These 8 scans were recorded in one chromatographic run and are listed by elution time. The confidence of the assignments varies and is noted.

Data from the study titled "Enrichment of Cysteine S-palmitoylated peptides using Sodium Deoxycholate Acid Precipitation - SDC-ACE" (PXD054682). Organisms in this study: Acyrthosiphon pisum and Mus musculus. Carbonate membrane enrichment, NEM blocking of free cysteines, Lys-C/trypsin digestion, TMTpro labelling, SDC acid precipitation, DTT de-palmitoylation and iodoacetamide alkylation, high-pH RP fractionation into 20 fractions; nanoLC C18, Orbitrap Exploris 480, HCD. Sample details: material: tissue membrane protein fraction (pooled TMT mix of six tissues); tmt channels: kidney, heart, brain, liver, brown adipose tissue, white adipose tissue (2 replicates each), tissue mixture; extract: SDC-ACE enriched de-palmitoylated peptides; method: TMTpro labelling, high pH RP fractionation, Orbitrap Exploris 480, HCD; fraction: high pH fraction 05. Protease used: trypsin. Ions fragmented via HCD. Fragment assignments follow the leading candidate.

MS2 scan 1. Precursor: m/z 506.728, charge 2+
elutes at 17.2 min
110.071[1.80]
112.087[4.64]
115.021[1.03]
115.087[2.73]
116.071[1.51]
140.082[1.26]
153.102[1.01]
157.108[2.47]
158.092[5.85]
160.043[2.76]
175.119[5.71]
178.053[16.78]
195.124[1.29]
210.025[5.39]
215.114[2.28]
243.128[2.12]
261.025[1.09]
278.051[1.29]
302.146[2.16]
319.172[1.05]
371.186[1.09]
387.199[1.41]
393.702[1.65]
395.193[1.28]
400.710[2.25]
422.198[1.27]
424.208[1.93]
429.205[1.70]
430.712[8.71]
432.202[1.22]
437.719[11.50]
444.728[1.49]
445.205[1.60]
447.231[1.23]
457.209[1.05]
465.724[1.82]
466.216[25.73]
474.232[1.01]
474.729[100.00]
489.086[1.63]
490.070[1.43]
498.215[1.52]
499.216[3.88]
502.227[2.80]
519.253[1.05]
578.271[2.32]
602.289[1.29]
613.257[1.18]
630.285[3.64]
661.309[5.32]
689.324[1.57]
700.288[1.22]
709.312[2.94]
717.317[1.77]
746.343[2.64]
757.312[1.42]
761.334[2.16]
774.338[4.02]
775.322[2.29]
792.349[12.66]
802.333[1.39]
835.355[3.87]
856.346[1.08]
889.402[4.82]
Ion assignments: 175.12 -> y1 +R, 319.17 -> y3 +SG, 447.23 -> y4 +Q, 578.27 -> y5 +M, 709.31 -> y6 +M, 856.35 -> y7 +M[+15.9949], 157.11 -> y1-18, 158.09 -> y1-17, 215.11 -> y2-17, 302.15 -> y3-17, 792.35 -> y7-64, 371.19 -> b3-64, 502.23 -> b4-64, 630.29 -> b5-64, 717.32 -> b6-64, 774.34 -> b7-64, 474.73 -> parent-64^2+, 498.22 -> parent-17^2+, 112.09 -> immonium R-17
Peptide: RM[+15.9949]MMQSGR
Posterior probability: 75%
Other possibilities: RMM[+15.9949]MQSGR (prob. 10%)
The site of the modification is ambiguous.
Neutral mass: 1011.441 Da

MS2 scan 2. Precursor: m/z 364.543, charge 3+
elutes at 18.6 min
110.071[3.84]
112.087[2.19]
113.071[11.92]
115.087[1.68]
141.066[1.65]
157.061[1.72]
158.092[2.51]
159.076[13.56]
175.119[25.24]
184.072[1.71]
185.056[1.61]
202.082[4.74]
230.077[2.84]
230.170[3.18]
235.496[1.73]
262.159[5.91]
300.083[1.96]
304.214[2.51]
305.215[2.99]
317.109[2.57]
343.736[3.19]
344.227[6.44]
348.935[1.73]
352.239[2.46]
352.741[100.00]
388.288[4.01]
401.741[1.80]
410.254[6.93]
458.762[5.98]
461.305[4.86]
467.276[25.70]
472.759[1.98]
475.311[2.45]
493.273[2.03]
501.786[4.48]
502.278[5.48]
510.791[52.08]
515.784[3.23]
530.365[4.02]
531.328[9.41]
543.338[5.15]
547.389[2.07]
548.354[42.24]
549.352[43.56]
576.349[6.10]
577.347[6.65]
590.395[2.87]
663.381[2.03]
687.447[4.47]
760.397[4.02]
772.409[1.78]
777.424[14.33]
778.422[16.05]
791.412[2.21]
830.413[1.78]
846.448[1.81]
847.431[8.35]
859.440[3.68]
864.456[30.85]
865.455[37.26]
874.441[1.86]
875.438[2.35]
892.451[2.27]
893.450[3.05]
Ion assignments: 175.12 -> y1 +R, 304.21 -> y2^2+ +K[+304.2071], 352.74 -> y3^2+ +P, 410.25 -> y4^2+ +D, 467.28 -> y5^2+ +N, 510.79 -> y6^2+ +S, 159.08 -> b2 +AS, 158.09 -> y1-17, 590.40 -> y2-17, 687.45 -> y3-17, 344.23 -> y3-17^2+, 401.74 -> y4-17^2+, 458.76 -> y5-17^2+, 501.79 -> y6-18^2+, 502.28 -> y6-17^2+, 141.07 -> b2-18, 184.07 -> int. SN-18, 202.08 -> int. SN, 230.08 -> int. ND, 317.11 -> int. SND, 530.37 -> int. PK[+304.2071], 112.09 -> immonium R-17, 305.22 -> cleaved tag
Peptide: ASNDPK[+304.2071]R
Posterior probability: 99%
Other possibilities: none in contention
Calculated mass: 1090.6056 Da; Species: Mus musculus; Neutral mass: 1090.607 Da

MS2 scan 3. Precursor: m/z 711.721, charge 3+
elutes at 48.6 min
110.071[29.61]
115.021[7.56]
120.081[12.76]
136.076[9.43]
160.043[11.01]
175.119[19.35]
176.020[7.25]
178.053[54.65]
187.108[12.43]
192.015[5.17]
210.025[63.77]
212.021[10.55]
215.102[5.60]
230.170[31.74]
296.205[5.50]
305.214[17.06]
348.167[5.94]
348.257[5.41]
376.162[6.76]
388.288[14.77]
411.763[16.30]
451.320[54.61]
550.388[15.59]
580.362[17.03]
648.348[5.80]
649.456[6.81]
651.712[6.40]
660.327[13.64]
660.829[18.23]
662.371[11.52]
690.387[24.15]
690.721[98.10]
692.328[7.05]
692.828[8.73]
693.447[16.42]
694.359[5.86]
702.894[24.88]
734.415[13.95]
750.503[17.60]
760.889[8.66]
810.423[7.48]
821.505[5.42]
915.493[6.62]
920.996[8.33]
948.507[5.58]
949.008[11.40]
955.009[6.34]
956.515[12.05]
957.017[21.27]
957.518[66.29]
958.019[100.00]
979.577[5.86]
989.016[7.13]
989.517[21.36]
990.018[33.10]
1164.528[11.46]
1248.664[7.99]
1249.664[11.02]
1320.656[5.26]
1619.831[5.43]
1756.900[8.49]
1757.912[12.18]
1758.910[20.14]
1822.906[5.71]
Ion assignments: 451.32 -> y1 +K[+304.2071], 550.39 -> y2 +V, 649.46 -> y3 +V, 750.50 -> y4 +T, 734.42 -> b3 +K[+304.2071]WD, 692.33 -> b8^2+, 690.39 -> parent-64^3+, 305.21 -> cleaved tag, 692.83 -> b8^2+ isotope
Peptide: K[+304.2071]WDRC[+57.0215]M[+15.9949]ADTVVK[+304.2071]
Posterior probability: 65%
Other possibilities: [+304.2071]-KWDRC[+57.0215]M[+15.9949]ADTVVK[+304.2071] (prob. 15%)
The site of the modification is ambiguous.
Neutral mass: 2132.141 Da

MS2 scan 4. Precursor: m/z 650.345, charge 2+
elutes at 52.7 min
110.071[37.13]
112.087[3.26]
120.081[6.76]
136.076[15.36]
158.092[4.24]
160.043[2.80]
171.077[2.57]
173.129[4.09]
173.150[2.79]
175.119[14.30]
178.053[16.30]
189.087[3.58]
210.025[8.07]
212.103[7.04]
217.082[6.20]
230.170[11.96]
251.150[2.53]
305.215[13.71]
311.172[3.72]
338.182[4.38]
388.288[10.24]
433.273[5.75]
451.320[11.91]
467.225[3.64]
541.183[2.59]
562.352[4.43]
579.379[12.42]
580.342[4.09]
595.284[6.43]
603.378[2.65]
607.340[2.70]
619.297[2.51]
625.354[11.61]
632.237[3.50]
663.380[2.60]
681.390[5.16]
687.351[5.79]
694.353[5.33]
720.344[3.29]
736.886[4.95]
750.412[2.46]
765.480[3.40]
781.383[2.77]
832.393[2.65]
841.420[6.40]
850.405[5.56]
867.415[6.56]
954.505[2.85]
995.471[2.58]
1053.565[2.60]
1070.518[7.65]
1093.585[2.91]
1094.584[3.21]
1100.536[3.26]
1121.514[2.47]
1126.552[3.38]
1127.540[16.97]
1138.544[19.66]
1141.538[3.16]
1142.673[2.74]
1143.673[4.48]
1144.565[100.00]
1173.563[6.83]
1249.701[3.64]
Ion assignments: 175.12 -> y1 +R, 619.30 -> y5, 720.34 -> y6 +T, 867.42 -> y7 +F, 433.27 -> b1 +[+304.2071]-Q, 580.34 -> b2 +F, 681.39 -> b3 +T, 841.42 -> b4 +C[+57.0215], 954.51 -> b5 +L, 158.09 -> y1-17, 663.38 -> b3-18, 112.09 -> immonium R-17, 120.08 -> immonium F, 305.22 -> cleaved tag
Peptide: [+304.2071]-QFTC[+57.0215]LNGR
Posterior probability: 85%
Other possibilities: none in contention
Calculated mass: 1298.6726 Da; Species: Mus musculus; Neutral mass: 1298.675 Da

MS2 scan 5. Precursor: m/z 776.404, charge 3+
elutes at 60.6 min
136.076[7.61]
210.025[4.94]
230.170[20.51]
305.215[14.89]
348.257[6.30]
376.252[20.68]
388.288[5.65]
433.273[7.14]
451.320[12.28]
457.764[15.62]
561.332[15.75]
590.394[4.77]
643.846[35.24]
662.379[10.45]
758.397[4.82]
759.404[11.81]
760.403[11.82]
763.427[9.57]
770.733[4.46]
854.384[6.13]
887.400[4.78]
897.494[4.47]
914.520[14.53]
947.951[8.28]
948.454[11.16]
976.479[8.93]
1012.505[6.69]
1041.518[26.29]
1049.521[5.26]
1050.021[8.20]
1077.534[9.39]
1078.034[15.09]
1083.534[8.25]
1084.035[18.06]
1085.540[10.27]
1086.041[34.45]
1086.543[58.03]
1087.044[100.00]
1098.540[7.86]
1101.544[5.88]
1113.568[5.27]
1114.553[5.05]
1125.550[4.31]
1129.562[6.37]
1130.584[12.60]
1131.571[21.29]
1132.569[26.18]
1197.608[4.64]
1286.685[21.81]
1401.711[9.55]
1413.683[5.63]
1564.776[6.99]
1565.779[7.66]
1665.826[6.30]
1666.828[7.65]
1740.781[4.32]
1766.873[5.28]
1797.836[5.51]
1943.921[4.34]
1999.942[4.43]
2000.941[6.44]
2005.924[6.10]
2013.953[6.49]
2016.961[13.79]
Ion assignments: 451.32 -> y1 +K[+304.2071], 914.52 -> y4 +C[+57.0215]FR, 457.76 -> y4^2+, 1286.69 -> y8, 643.85 -> y8^2+, 1401.71 -> y9 +N[+0.9840], 1564.78 -> y10 +Y, 1665.83 -> y11 +T, 1766.87 -> y12 +T, 976.48 -> y14^2+ +GQ, 376.25 -> b1 +[+304.2071]-A, 433.27 -> b2 +G, 561.33 -> b3 +Q, 662.38 -> b4 +T, 763.43 -> b5 +T, 1041.52 -> b7 +YN[+0.9840], 1098.54 -> b8 +G, 1197.61 -> b9 +V, 1413.68 -> b11 +TD, 590.39 -> y2-17, 897.49 -> y4-17, 1113.57 -> y6-17, 348.26 -> a1, 770.73 -> parent-17^3+, 136.08 -> immonium Y, 305.22 -> cleaved tag, 1565.78 -> y10 isotope, 1666.83 -> y11 isotope
Peptide: [+304.2071]-AGQTTYN[+0.9840]GVTDC[+57.0215]FRK[+304.2071]
Posterior probability: 99%
Other possibilities: none in contention
Calculated mass: 2326.1873 Da; Species: Mus musculus; Neutral mass: 2326.190 Da

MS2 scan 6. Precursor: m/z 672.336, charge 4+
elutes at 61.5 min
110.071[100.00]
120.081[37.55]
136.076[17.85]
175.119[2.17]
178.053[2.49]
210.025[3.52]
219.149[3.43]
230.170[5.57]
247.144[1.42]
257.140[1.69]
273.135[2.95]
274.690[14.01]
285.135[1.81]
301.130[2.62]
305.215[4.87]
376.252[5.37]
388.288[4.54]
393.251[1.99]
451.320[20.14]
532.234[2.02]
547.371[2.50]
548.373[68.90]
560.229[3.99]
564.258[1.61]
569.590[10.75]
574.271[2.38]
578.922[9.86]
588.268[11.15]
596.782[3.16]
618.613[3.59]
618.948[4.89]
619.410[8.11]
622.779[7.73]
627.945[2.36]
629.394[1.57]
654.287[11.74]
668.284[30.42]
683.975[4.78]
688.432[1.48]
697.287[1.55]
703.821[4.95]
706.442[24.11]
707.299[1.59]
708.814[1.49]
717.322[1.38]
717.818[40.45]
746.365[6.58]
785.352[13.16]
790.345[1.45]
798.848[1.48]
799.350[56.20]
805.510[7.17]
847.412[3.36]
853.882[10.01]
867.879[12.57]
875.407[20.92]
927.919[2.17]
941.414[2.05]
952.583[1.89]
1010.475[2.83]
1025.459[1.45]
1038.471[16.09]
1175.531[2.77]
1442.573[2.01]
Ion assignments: 451.32 -> y1 +K[+304.2071], 548.37 -> y2 +P, 274.69 -> y2^2+, 619.41 -> y3 +A, 706.44 -> y4 +S, 805.51 -> y5 +V, 952.58 -> y6 +F, 376.25 -> b1 +[+304.2071]-A, 746.37 -> b5, 875.41 -> b6 +E, 1038.47 -> b7 +Y, 1175.53 -> b8 +H, 588.27 -> b8^2+, 668.28 -> b9^2+ +C[+57.0215], 717.82 -> b10^2+ +V, 799.35 -> b11^2+ +Y, 867.88 -> b12^2+ +H, 578.92 -> b12^3+, 941.41 -> b13^2+ +F, 627.95 -> b13^3+, 688.43 -> y4-18, 708.81 -> b10-18^2+, 790.35 -> b11-18^2+, 1025.46 -> b15-18^2+, 847.41 -> a6, 1010.48 -> a7, 219.15 -> int. FV-28, 247.14 -> int. FV, 257.14 -> int. HF-28, 273.14 -> int. YH-28, 285.14 -> int. HF, 301.13 -> int. YH, 560.23 -> int. YHC[+57.0215]V, 110.07 -> immonium H, 120.08 -> immonium F, 136.08 -> immonium Y, 305.22 -> cleaved tag
Peptide: [+304.2071]-AED[-18.0106]SGEYHC[+57.0215]VYHFVSAPK[+304.2071]
Posterior probability: 75%
Other possibilities: [+304.2071]-AEDS[-18.0106]GEYHC[+57.0215]VYHFVSAPK[+304.2071] (prob. 5%)
The site of the modification is ambiguous.
Neutral mass: 2685.315 Da

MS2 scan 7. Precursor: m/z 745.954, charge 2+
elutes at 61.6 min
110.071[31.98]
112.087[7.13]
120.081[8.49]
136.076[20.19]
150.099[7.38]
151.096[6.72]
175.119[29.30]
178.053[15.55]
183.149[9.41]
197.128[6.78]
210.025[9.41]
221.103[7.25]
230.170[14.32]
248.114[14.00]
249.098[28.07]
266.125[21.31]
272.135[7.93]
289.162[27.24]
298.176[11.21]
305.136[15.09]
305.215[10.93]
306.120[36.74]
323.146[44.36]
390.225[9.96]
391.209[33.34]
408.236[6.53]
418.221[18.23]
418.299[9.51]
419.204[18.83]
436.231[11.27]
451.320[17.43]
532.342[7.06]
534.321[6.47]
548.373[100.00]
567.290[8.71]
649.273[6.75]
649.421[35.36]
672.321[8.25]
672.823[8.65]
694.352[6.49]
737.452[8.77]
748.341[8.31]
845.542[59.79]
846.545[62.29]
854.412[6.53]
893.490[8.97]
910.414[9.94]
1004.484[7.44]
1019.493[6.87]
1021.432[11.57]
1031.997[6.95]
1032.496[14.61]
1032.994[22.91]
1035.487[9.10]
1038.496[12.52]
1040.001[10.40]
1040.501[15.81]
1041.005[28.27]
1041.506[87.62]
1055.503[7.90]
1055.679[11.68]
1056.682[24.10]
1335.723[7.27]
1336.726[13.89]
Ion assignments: 451.32 -> y1 +K[+304.2071], 548.37 -> y2 +P, 649.42 -> y3 +T, 845.54 -> y5 +PV, 1055.68 -> y7 +PI, 266.13 -> b2 +QH, 323.15 -> b3 +G, 436.23 -> b4 +I, 248.11 -> b2-18, 249.10 -> b2-17, 305.14 -> b3-18, 306.12 -> b3-17, 418.22 -> b4-18, 419.20 -> b4-17, 408.24 -> a4, 197.13 -> int. PV, 298.18 -> int. PVT, 110.07 -> immonium H, 305.22 -> cleaved tag, 846.55 -> y5 isotope
Peptide: QHGIPIPVTPK[+304.2071]
Posterior probability: 99%
Other possibilities: none in contention
Calculated mass: 1489.8941 Da; Species: Mus musculus; Neutral mass: 1489.893 Da

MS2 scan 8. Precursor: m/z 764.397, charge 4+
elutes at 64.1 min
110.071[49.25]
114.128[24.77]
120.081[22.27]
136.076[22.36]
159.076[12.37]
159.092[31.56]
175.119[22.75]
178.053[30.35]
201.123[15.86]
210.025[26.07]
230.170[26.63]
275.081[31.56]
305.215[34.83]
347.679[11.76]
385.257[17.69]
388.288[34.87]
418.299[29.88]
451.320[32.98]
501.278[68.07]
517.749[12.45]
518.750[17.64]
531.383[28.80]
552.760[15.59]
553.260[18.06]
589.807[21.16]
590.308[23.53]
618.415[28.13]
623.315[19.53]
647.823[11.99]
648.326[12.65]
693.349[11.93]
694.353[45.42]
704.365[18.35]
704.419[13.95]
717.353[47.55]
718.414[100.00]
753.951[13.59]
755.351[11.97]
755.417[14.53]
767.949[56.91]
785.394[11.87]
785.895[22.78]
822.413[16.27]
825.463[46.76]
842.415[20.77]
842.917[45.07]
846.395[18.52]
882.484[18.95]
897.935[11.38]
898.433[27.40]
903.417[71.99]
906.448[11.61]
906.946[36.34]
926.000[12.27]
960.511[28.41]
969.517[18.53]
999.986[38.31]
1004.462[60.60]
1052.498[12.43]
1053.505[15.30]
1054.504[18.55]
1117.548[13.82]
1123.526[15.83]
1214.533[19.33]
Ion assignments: 175.12 -> y1 +R, 501.28 -> y4 +PQT, 717.35 -> y6 +SE, 846.40 -> y7 +E, 903.42 -> y8 +G, 1004.46 -> y9 +T, 1117.55 -> y10 +L, 418.30 -> b1 +[+304.2071]-I, 531.38 -> b2 +I, 618.42 -> b3 +S, 718.41 -> b8^2+, 767.95 -> b9^2+ +V, 825.46 -> b10^2+ +D, 882.48 -> b11^2+ +N, 926.00 -> b12^2+ +S, 969.52 -> b13^2+ +S, 960.51 -> b13-18^2+, 305.22 -> cleaved tag
Peptide: [+304.2071]-IISAN[-17.0265]GC[+57.0215]K[+304.2071]VDNSSLTGESEPQTR
Posterior probability: 70%
Other possibilities: none in contention
Neutral mass: 3053.559 Da